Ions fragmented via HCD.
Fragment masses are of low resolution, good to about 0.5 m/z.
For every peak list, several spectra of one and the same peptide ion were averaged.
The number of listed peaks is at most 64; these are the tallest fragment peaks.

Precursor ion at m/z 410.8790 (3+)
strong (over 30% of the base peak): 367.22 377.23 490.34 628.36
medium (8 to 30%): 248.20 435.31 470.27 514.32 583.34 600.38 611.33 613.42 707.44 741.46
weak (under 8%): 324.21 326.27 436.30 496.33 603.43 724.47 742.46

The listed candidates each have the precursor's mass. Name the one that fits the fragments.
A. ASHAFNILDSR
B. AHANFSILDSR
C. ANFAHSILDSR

ASHAFNILDSR, candidate A.

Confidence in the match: firm
Matched peaks:
y3 377.23
y4 490.34
b6 628.36
b4 367.22
b5 514.32
b7 741.46
a6 600.38
b6-NH3 611.33
y5 603.43
b7-NH3 724.47
b5-H2O 496.33
b7 13C 742.46